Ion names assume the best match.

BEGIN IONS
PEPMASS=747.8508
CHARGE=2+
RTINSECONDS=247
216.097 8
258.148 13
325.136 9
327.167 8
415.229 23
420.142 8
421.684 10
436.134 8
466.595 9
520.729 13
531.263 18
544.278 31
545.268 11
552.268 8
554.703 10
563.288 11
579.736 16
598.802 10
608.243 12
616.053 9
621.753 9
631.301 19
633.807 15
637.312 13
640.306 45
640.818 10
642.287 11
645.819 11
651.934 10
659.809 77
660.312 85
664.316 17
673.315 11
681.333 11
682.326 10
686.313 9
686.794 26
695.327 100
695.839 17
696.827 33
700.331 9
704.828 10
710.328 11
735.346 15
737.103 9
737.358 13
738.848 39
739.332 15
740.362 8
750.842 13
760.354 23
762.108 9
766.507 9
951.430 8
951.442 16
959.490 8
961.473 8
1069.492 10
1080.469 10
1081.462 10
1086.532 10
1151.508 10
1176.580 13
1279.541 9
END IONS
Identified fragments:
664.316  y6
735.346  y7 +A
951.430  y9 +SE
1080.469  y10 +E
1151.508  y11 +A
640.306  y12++ +K
216.097  b2 +SQ
415.229  b4 +KA
544.278  b5 +E
631.301  b6 +S
760.354  b7 +E
959.490  b9 +AK
659.809  b12++ +ETE
695.327  b13++ +A
327.167  b3-NH3
686.313  b13-H2O++
738.848  parent-H2O++
739.332  parent-NH3++
660.312  b12++ isotope
ID: SQKAESEAKETEAS, very high, 99%
Modifications: none | Intensity explained: 51% | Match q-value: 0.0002 | Stretches of unproven order: S1-Q2, E10-E12

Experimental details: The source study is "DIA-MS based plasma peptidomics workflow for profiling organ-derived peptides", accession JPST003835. The biological material was derived from Mus musculus. Conditions of this sample: material: liver; extract: endogenous peptide extract. The peptides were not produced by a protease digestion step. Run on timsTOF HT.